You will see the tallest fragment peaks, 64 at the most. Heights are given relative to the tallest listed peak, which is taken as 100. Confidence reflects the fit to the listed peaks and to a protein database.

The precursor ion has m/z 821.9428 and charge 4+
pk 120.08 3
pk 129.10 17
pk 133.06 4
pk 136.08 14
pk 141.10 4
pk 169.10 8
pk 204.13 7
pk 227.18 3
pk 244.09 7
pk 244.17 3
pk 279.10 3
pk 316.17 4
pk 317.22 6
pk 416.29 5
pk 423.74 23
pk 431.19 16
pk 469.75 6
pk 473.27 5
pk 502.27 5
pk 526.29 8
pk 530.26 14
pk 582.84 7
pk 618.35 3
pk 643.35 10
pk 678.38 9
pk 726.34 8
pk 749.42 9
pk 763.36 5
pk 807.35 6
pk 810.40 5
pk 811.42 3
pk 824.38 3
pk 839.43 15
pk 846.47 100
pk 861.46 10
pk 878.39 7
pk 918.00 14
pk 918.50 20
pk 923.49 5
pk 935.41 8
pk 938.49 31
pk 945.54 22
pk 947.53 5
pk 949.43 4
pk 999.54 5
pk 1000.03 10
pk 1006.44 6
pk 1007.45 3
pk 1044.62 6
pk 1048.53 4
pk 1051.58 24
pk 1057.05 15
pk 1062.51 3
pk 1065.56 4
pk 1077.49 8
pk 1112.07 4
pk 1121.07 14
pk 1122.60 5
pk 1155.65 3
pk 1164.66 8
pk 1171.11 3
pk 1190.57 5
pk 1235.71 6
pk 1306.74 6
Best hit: KPAEDGQLVILAAGDKDLYDQVVPAFDVLGK
Conf.: secure, 99%
Mods: none
Calculated monoisotopic mass: 3283.7340 Da
Precursor mass error: +2.5 ppm
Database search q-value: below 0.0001
Neutral mass: 3283.742 Da
Peak identities: imm F 120.08 | y1-H2O 129.10 | imm Y 136.08 | int PA-CO 141.10 | int PA 169.10 | y2 204.13 | int IL 227.18 | int DQ 244.09 | int YD 279.10 | int PAF 316.17 | y3 317.22 | y4 416.29 | y8++ 423.74 | int PAFD 431.19 | b9++ 469.75 | y9++ 473.27 | b10++ 526.29 | int PAFDV 530.26 | b11++ 582.84 | b12++ 618.35 | int PAFDVL 643.35 | y6 678.38 | b7 726.34 | y7 749.42 | b8 839.43 | y8 846.47 | b17++ 861.46 | b18++ 918.00 | b18++ isotope 918.50 | b9 938.49 | y9 945.54 | b20-NH3++ 1048.53 | b10 1051.58 | b20++ 1057.05 | b21-H2O++ 1112.07 | b21++ 1121.07 | y11-NH3 1155.65 | b11 1164.66 | b12 1235.71 | b13 1306.74

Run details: The sample derives from Solanum lycopersicum. Stamens ground, lysed in SDT buffer, FASP tryptic digestion, nano-UPLC coupled to Q Exactive Plus orbitrap mass spectrometer. Sample details: strain: Micro-Tom; material: stamens from 10 mm floral buds. enzyme=trypsin.